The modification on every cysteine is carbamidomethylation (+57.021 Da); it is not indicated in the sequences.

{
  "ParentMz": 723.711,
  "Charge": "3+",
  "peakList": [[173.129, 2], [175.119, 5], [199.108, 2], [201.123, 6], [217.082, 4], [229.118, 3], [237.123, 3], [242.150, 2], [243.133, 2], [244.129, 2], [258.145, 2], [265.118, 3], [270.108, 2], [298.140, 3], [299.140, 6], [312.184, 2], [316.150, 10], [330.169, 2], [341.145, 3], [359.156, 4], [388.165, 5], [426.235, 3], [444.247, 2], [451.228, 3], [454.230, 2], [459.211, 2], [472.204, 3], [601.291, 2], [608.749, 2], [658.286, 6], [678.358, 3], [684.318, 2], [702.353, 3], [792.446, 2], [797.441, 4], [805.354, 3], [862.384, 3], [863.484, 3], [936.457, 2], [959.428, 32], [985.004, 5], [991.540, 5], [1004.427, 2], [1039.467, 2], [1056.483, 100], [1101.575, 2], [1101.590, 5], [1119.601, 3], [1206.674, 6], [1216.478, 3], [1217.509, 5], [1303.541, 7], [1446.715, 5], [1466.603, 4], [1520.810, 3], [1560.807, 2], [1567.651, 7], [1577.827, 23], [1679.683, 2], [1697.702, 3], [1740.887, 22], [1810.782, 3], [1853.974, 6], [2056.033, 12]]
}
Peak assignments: [(173.129, "a2"), (201.123, "b2"), (258.145, "y2-NH3"), (298.140, "b3-H2O"), (316.150, "b3"), (985.004, "y18(2+)"), (1101.575, "y10-NH3"), (1520.810, "y14"), (1560.807, "y15-NH3"), (1577.827, "y15"), (1740.887, "y16"), (1853.974, "y17"), (2056.033, "y19")]
Shortlist:
  ISDLYGSTLTRPDIASGFQK (very likely, 90%)
Modified residues: none; Calculated mass: 2168.1113 Da; Explained intensity: 25%; From protein: Programmed cell death protein 4 (NEMVEDRAFT_v1g233387, A7SMV1); Protein positions: 200-219; Specificity: one end was not made by the enzyme; Stretches of unproven order: S7-K20

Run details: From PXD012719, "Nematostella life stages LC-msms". Source species: Nematostella vectensis. enzyme=trypsin. The data come from Q Exactive. Fragment peaks have been charge-reduced to 1+ wherever their charge could be determined.